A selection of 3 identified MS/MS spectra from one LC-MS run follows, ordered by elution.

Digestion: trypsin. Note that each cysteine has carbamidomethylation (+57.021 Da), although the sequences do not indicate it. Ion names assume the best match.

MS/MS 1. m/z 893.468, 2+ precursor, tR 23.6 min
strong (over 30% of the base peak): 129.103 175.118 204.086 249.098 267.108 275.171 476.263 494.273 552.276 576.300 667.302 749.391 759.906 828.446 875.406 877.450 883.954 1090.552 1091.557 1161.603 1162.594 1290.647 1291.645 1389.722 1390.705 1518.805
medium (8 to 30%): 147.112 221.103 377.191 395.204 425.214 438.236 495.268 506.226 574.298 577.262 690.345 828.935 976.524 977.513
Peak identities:
- y1 +R, 175.12
- y3 +SY, 425.21
- y6 +PQV, 749.39
- y8 +GA, 877.45
- y9 +V, 976.52
- y10 +N, 1090.55
- y11 +A, 1161.60
- y12 +E, 1290.65
- y13 +V, 1389.72
- b2 +EH, 267.11
- b3 +K, 395.20
- b4 +V, 494.27
- b2-H2O, 249.10
- b3-H2O, 377.19
- b4-H2O, 476.26
- p-NH3++, 883.95
- y10 isotope, 1091.56
- y12 isotope, 1291.65
Call: EHKVEANVGAPQVSYR via the M+2 peak - 0.90
PTMs: none

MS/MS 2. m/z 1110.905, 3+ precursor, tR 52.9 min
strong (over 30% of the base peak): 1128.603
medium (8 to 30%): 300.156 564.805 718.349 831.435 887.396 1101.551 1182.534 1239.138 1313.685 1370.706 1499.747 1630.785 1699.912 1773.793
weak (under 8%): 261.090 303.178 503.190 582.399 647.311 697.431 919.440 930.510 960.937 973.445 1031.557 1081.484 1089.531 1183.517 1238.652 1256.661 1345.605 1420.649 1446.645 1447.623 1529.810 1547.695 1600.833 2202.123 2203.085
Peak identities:
- y3 +GAR, 303.18
- y6 +NTE, 647.31
- y7 +A, 718.35
- y8 +I, 831.44
- y9 +V, 930.51
- y10 +T, 1031.56
- y11 +P, 1128.60
- y11++, 564.81
- y12 +Q, 1256.66
- y13 +G, 1313.69
- y14 +G, 1370.71
- y15 +E, 1499.75
- y16 +M, 1630.79
- b6, 582.40
- b7 +D, 697.43
- b15, 1529.81
- b16 +A, 1600.83
- b17 +V, 1699.91
- b22++, 1101.55
- y12-H2O, 1238.65
- int. ME, 261.09
Call: GKIIGIDLGTTNSCVAVMEGGQPTVIANTEGAR via the M+1 peak - 0.99
PTMs: only the fixed ones

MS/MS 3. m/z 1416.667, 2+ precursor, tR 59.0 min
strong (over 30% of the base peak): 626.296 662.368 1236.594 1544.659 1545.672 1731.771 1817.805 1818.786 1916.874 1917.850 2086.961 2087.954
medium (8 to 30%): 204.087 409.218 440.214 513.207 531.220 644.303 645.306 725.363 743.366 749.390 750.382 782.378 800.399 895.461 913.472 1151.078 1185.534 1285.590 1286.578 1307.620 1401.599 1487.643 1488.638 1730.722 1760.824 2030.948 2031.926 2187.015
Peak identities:
- y3 +YAR, 409.22
- y6 +PGV, 662.37
- y7 +S, 749.39
- y12, 1285.59
- y14 +SD, 1487.64
- y15 +G, 1544.66
- y16 +W, 1730.72
- y17 +S, 1817.81
- y18 +V, 1916.87
- y20 +GI, 2086.96
- b5, 531.22
- b6 +L, 644.30
- b7 +V, 743.37
- b8 +G, 800.40
- b9 +I, 913.47
- b5-H2O, 513.21
- b6-H2O, 626.30
- b7-H2O, 725.36
- b8-H2O, 782.38
- b9-H2O, 895.46
- b6 isotope, 645.31
- y14 isotope, 1488.64
- y15 isotope, 1545.67
- y20 isotope, 2087.95
Call: DGAWTLVGIVSWGSDTCSTSSPGVYAR via the M+3 peak - 0.99
PTMs: only the fixed ones